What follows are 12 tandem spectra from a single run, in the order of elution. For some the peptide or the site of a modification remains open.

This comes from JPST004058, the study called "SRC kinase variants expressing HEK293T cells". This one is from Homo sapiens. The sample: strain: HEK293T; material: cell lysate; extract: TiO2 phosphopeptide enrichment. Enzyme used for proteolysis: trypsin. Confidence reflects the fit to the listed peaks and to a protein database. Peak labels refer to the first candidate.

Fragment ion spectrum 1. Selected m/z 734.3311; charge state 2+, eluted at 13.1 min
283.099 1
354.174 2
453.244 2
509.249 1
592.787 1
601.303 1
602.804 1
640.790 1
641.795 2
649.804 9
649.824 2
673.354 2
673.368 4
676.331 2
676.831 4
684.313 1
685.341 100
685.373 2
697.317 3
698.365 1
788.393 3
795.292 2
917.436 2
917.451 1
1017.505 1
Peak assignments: y6+ 673.368, y7+ +D 788.393, y8+ +E 917.436, y11++ +QGV 601.303, b7+ 795.292, y11-NH3++ 592.787, b4-H3PO4+ 354.174, b5-H3PO4+ 453.244, b7-H3PO4+ 697.317, precursor-H3PO4++ 685.341
Best hit: VS[+79.9663]QGVEDGPDTKR
Match confidence: probable

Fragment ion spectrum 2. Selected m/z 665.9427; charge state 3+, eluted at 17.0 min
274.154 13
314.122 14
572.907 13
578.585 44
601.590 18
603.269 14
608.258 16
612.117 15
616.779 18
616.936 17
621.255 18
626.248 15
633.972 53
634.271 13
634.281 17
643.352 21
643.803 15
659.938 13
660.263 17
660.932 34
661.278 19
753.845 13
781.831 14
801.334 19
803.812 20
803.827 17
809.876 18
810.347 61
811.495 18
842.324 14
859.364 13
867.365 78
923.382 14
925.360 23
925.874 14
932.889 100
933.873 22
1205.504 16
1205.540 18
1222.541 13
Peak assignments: y9+ 1205.504, y9++ 603.269, y12++ +GHY 781.831, y13++ +G 810.347, y14++ +N 867.365, y14+++ 578.585, y15++ +M 932.889, b15++ 925.360, y13-H2O++ 801.334, precursor-H2O+++ 659.938, precursor-NH3+++ 660.263
Best hit: MMNGGHYTY[+79.9663]SENRVEK
Match confidence: probable
Also possible: MMNGGHY[+79.9663]TYSENRVEK [outside chance]

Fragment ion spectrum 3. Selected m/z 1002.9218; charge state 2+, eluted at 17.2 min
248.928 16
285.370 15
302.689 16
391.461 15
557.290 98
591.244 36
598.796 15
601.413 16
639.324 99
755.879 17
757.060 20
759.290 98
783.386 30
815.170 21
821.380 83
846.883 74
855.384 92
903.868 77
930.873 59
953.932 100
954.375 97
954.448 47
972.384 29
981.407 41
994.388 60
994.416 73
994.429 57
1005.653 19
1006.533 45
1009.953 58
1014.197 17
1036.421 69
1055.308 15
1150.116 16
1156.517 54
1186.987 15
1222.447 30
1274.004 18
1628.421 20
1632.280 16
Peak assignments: y5+ 557.290, y7+ +PE 783.386, b10+ 1222.447, b13-H2O++ 759.290, precursor-H3PO4++ 953.932
Best hit: T[+79.9663]PSPKEEDEEPESPPEK
Match confidence: favoured
Also possible: TPS[+79.9663]PKEEDEEPESPPEK [outside chance]

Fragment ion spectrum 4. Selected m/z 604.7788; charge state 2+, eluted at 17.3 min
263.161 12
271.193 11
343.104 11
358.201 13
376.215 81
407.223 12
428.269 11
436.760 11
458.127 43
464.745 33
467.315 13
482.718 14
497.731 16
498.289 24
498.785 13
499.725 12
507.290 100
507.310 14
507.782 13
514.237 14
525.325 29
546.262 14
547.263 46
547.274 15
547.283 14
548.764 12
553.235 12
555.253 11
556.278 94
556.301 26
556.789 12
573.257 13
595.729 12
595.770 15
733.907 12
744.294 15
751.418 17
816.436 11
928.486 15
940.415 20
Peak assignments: y3+ +PRR 428.269, y4+ +P 525.325, y6+ +PE 751.418, y6++ 376.215, y7++ +Y[+79.9663] 497.731, y8++ +V 547.263, b3+ +DVY[+79.9663] 458.127, precursor-H2O++ 595.770
Best hit: DVY[+79.9663]PEPPRR
Match confidence: secure

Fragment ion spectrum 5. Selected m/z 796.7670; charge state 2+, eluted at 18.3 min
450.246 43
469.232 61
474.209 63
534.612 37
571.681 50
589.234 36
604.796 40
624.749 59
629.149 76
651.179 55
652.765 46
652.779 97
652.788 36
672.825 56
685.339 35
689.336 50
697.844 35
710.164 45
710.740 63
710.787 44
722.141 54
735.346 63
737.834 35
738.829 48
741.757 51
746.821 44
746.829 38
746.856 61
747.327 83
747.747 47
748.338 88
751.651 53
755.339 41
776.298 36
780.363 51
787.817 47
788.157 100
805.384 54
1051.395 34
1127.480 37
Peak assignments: y3+ +MYR 469.232, y6+ +AHQ 805.384, y8++ +Y[+79.9663]E 589.234, y9++ +Y[+79.9663] 710.740, b5+ 788.157
Best hit: GDY[+79.9663]Y[+79.9663]EAHQMYR
Match confidence: probable

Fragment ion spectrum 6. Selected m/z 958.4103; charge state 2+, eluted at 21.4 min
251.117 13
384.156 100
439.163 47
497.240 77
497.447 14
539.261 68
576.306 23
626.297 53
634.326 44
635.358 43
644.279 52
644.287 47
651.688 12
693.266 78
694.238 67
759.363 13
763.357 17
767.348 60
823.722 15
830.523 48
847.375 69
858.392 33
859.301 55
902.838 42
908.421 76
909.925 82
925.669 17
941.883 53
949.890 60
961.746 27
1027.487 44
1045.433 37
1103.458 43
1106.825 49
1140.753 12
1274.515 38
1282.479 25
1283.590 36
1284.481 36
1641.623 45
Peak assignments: y5+ 634.326, y6+ +E 763.357, b5+ 539.261, b6+ +S 626.297, b12+ 1282.479, b15+ +PDF 1641.623, y7-NH3+ 847.375, precursor-NH3++ 949.890
Best hit: HSLNSSS[+79.9663]ASTTEPDFQK
Match confidence: uncertain
Also possible: HSLNSSSAS[+79.9663]TTEPDFQK [outside chance]; HSLNSS[+79.9663]SASTTEPDFQK [outside chance]

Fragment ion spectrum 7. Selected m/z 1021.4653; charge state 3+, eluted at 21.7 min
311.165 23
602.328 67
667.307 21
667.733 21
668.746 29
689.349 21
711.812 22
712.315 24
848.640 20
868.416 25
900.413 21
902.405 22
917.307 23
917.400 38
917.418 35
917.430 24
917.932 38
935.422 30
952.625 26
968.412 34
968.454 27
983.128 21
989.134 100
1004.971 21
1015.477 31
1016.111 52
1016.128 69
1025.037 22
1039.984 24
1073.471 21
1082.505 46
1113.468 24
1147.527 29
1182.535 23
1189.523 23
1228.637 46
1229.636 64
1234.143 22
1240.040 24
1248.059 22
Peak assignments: y10+ 968.412, y16++ 711.812, y26++ 1189.523, y30+++ 935.422, b9+ 900.413, b25++ 1147.527, y23-NH3++ 1073.471, b6-H2O+ 667.307, y16++ 13C 712.315
Best hit: EELQANGSAPAADKEEPAAAGSGAAS[+79.9663]PSAAEK
Match confidence: uncertain
Also possible: EELQANGSAPAADKEEPAAAGS[+79.9663]GAASPSAAEK [outside chance]

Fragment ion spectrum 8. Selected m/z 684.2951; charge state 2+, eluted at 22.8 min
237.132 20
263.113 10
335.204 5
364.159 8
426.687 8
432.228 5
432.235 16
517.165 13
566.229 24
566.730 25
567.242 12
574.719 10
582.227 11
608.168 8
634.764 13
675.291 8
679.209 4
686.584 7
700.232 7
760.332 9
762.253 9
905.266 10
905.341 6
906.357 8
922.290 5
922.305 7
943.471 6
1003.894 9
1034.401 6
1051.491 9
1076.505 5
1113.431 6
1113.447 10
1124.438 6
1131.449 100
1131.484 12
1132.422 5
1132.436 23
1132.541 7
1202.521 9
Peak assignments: y3+ +WAR 432.235, y6+ +TY[+79.9663]E 905.341, y7+ +E 1034.401, y8+ +P 1131.449, y8++ 566.229, y9++ +H 634.764, b2+ +VH 237.132, y8-H2O+ 1113.447, precursor-H2O++ 675.291, internal HPE 364.159, y8++ 13C 566.730
Best hit: VHPETY[+79.9663]EWAR
Match confidence: secure

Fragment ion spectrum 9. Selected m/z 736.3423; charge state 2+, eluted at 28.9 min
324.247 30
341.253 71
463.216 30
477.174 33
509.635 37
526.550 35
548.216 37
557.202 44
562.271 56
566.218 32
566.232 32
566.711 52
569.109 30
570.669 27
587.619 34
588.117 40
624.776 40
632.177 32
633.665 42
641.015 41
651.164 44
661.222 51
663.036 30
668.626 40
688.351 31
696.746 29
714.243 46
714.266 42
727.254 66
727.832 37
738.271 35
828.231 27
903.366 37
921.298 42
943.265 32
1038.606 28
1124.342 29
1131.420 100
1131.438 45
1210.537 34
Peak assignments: y9+ 1131.420, y9++ 566.218, b3+ +KLV 341.253, b10+ 1210.537, y9-H2O++ 557.202, precursor-NH3++ 727.832
Best hit: KLVPLDY[+79.9663]GEDDK
Match confidence: probable

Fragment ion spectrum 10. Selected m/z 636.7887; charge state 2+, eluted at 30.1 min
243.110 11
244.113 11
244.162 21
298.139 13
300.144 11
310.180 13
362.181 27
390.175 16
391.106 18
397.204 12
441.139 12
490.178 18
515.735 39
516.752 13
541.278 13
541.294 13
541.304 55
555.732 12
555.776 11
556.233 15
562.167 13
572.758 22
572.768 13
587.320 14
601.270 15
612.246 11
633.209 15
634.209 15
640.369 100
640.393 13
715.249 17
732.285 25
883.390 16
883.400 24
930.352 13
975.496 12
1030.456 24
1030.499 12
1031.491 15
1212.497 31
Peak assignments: y2+ +PK 244.162, y5+ +PAE 541.294, y6+ +V 640.369, y7+ +Y[+79.9663] 883.400, y8+ +F 1030.456, y8++ 515.735, y9++ +N 572.758, y10++ +G 601.270, b3+ +AGN 243.110, b4+ +F 390.175, b5+ +Y[+79.9663] 633.209, b6+ +V 732.285, b6-NH3+ 715.249, a4+ 362.181, internal PAE 298.139, internal FY[+79.9663] 391.106, internal FY[+79.9663]V 490.178, internal GNFY[+79.9663] 562.167
Best hit: AGNFY[+79.9663]VPAEPK
Match confidence: secure

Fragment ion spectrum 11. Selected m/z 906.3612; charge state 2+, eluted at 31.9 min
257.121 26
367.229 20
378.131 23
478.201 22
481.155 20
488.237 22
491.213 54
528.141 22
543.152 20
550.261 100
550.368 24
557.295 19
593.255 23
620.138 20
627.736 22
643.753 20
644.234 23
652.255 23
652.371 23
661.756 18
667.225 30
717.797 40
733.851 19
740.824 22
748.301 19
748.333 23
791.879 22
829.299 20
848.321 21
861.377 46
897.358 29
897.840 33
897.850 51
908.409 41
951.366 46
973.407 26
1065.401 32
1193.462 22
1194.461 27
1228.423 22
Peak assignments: y4+ 550.261, y7+ +GY[+79.9663]T 951.366, y8+ +N 1065.401, y9+ +Q 1193.462, y11++ +LQ 717.797, b3+ +DDF 378.131, b4+ +L 491.213, b7+ +QQN 861.377, y10-H2O++ 652.255, precursor-H2O++ 897.358, precursor-NH3++ 897.850, y9+ 13C 1194.461
Best hit: DDFLQQNGY[+79.9663]TPYDR
Match confidence: uncertain
Also possible: DDFLQQNGYT[+79.9663]PYDR [outside chance]

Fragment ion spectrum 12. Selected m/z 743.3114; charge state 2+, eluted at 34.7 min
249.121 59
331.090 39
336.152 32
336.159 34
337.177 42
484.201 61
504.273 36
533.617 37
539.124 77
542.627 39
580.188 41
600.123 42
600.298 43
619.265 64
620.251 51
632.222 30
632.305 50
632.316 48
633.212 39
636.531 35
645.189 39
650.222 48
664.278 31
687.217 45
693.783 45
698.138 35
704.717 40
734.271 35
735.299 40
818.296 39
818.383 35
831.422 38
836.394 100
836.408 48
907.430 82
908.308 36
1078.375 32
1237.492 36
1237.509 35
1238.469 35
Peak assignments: y5+ 632.305, y7+ +GF 836.394, y8+ +A 907.430, y10+ +SY[+79.9663] 1237.492, b2+ +TF 249.121, b3+ +S 336.152, b5+ +Y[+79.9663]A 650.222, y7-H2O+ 818.383
Best hit: TFSY[+79.9663]AGFEMQPK
Match confidence: probable